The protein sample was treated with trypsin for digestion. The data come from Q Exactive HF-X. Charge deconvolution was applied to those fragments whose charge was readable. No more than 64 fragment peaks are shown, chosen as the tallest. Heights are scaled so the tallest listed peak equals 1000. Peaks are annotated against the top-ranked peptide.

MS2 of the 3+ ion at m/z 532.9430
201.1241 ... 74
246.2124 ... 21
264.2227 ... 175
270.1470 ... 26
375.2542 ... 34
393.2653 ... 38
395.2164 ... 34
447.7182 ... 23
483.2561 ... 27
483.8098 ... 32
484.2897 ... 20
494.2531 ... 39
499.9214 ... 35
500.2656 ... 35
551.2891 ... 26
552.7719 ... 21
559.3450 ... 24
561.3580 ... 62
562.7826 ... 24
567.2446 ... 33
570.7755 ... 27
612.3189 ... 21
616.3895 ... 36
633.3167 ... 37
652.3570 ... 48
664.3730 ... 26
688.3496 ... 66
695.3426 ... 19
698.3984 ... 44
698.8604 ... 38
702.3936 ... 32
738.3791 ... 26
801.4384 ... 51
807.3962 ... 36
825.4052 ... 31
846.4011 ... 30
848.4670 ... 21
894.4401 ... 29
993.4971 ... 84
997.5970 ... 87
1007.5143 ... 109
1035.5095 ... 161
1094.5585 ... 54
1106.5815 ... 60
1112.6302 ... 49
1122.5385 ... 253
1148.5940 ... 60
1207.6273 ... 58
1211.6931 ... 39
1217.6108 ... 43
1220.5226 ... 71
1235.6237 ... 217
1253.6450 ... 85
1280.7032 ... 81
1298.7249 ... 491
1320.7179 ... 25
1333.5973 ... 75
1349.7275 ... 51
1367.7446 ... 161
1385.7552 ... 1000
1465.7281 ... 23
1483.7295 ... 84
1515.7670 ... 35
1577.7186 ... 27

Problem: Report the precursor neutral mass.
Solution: The expression (m/z − 1.00728) × 3 evaluates to 1595.807 Da.

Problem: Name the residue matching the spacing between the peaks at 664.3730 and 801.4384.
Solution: The gap equals 137.0654 and corresponds to histidine (H), which has a residue mass of 137.0589.

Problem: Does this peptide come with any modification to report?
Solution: Affirmative: a heavy SILAC label on R6, phosphorylation on S9 and a SILAC label on K13.

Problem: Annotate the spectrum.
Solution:
* 201.1241 = b2
* 246.2124 = y2-H2O
* 264.2227 = y2
* 270.1470 = b3-H2O
* 375.2542 = y3-H2O
* 393.2653 = y3
* 561.3580 = y5-H3PO4
* 664.3730 = b6
* 698.8604 = y11²⁺
* 801.4384 = b7
* 997.5970 = y8-H3PO4
* 1007.5143 = b9-H3PO4
* 1106.5815 = b10-H3PO4
* 1112.6302 = y9-H3PO4
* 1211.6931 = y10-H3PO4
* 1235.6237 = b11-H3PO4
* 1298.7249 = y11-H3PO4
* 1333.5973 = b11
* 1385.7552 = y12-H3PO4
* 1465.7281 = y12-H2O
* 1483.7295 = y12

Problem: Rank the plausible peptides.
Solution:
1) LSSVDR(+6.02)HHS(+79.97)VEIK(+4.03): secure

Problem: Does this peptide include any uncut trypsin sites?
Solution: None present.

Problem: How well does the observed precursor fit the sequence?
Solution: Calc. m/z 532.9428, error +0.4 ppm.

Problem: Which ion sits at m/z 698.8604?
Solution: m/z 698.8604 = y11²⁺; the last 11 residues (SVDRHHSVEIK), charge 2+.

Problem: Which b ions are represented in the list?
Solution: b2, b6, b7 and b11.